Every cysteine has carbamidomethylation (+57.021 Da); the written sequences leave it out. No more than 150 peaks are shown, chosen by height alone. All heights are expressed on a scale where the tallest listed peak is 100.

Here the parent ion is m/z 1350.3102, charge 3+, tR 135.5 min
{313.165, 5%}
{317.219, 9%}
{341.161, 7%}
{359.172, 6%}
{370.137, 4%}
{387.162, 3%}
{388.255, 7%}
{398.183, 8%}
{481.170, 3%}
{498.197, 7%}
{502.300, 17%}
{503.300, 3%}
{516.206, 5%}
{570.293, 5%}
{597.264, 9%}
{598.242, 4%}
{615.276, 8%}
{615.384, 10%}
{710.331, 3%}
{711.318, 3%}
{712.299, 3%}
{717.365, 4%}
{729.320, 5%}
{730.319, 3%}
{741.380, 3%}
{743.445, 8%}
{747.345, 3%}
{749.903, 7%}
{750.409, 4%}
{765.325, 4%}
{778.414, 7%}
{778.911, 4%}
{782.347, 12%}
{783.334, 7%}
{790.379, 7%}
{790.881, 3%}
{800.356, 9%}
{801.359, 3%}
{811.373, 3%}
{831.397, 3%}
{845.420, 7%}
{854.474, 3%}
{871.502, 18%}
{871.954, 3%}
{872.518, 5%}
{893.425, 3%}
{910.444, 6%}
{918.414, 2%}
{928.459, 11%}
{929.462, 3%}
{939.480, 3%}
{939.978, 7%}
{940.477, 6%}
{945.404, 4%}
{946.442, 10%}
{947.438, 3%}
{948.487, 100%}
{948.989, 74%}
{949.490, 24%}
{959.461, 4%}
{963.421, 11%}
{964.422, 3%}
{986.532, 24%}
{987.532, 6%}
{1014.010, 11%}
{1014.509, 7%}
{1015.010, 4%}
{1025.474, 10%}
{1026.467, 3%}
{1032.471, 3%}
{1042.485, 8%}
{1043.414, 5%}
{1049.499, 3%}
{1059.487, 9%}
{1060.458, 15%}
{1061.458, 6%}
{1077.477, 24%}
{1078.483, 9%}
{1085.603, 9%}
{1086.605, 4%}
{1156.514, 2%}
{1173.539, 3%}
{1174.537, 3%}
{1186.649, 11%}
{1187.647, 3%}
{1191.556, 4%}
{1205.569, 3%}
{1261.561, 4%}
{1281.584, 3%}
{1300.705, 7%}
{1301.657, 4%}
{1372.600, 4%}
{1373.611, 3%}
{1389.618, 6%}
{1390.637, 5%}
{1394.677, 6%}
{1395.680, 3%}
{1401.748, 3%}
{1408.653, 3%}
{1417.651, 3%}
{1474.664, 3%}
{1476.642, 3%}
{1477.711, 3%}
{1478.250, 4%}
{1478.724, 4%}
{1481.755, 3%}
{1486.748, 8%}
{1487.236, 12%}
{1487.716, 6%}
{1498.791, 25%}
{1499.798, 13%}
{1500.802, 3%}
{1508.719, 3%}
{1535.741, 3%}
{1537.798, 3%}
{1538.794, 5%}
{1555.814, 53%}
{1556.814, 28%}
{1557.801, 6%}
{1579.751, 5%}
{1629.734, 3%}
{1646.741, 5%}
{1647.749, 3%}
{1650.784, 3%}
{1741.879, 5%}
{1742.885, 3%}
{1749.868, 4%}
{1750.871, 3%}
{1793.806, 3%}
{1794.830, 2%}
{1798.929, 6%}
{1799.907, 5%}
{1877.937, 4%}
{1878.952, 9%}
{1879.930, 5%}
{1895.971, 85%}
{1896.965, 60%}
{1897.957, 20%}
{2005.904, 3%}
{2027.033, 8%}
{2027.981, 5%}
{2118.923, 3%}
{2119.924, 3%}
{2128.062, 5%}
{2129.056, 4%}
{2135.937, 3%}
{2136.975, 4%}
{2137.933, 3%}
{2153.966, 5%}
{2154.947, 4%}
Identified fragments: 317.219 = y3 | 341.161 = internal-PGW | 370.137 = b4-H2O | 387.162 = internal-SNGQ | 388.255 = y4 | 398.183 = internal-PGWG | 498.197 = b5-H2O | 502.300 = y5 | 503.300 = y5 iso1 | 516.206 = b5 | 597.264 = b6-H2O | 598.242 = b6-NH3 | 615.276 = b6 | 615.384 = y6 | 711.318 = b7-H2O | 712.299 = b7-NH3 | 729.320 = b7 | 730.319 = b7 iso1 | 741.380 = y14-NH3^2+ | 743.445 = y7 | 749.903 = y14^2+ | 750.409 = y14^2+ iso1 | 778.414 = y15^2+ | 778.911 = y15^2+ iso1 | 782.347 = b8-H2O | 783.334 = b8-NH3 | 800.356 = b8 | 801.359 = b8 iso1 | 854.474 = y8-NH3 | 871.502 = y8 | 939.480 = y18-H2O^2+ | 939.978 = y18-NH3^2+ | 940.477 = y18-NH3^2+ iso1 | 945.404 = b9-H2O | 948.487 = y18^2+ | 948.989 = y18^2+ iso1 | 949.490 = y18^2+ iso2 | 963.421 = b9 | 964.422 = b9 iso1 | 986.532 = y9 | 987.532 = y9 iso1 | 1014.010 = y19^2+ | 1014.509 = y19^2+ iso1 | 1015.010 = y19^2+ iso2 | 1077.477 = b10 | 1078.483 = b10 iso1 | 1085.603 = y10 | 1086.605 = y10 iso1 | 1156.514 = b11-H2O | 1186.649 = y11 | 1187.647 = y11 iso1 | 1261.561 = b12 | 1300.705 = y12 | 1372.600 = b14-NH3 | 1373.611 = b14-NH3 iso1 | 1389.618 = b14 | 1401.748 = y13 | 1476.642 = b15 | 1481.755 = y14-NH3 | 1486.748 = y29^2+ | 1498.791 = y14 | 1499.798 = y14 iso1 | 1500.802 = y14 iso2 | 1537.798 = y15-H2O | 1538.794 = y15-NH3 | 1555.814 = y15 | 1556.814 = y15 iso1 | 1629.734 = b17-NH3 | 1646.741 = b17 | 1647.749 = b17 iso1 | 1741.879 = y16 | 1742.885 = y16 iso1 | 1793.806 = b18 | 1798.929 = y17 | 1877.937 = y18-H2O | 1878.952 = y18-NH3 | 1895.971 = y18 | 1896.965 = y18 iso1 | 1897.957 = y18 iso2 | 2005.904 = b20-NH3 | 2027.033 = y19 | 2128.062 = y20 | 2129.056 = y20 iso1 | 2135.937 = b21-H2O | 2153.966 = b21
Best match: ESNGQVNAYNPSGASGLFQTMPGWGPTNTVDQQINAAVK
Reliability: very strong
Modified residues: none
Calculated monoisotopic mass: 4047.9021 Da
Precursor error: +1.6 ppm
Bond coverage: 29 of 38
Precursor neutral mass: 4047.909 Da
Residues the ladder does not order: E1-Q5, P11-S12, G13-A14, G16-L17, A37-K39

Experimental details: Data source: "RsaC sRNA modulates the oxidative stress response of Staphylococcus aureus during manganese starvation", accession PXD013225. The sample material stems from Staphylococcus aureus. Sample details: material: cytoplasmic proteins; method: label-free nanoLC-MS/MS. For digestion, trypsin was used.